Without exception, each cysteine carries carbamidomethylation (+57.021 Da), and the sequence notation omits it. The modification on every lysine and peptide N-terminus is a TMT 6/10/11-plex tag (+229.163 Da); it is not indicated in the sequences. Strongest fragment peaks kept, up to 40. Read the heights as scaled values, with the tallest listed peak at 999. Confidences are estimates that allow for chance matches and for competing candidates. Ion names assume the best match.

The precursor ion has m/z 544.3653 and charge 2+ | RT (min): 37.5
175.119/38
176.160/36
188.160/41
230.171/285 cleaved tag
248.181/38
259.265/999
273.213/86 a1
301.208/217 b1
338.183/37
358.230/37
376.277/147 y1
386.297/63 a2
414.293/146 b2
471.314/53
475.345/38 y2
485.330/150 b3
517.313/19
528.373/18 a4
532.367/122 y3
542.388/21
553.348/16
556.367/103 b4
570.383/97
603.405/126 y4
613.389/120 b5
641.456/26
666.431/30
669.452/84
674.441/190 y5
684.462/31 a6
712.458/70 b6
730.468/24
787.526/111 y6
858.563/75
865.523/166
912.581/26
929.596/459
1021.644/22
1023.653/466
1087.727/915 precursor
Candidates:
1. AIAAGVK	0.50
2. ALAAGVK	0.50
The I/L forms fit the peaks equally well.
Measured neutral mass: 1086.716 Da

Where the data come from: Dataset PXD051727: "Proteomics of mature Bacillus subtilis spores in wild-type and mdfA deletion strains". The sample derives from Bacillus subtilis PY79. The sample: strain: PY79; material: mature spores; extract: high pH reversed-phase peptide fraction; fraction: 6. enzyme=trypsin. Source instrument: Orbitrap Fusion.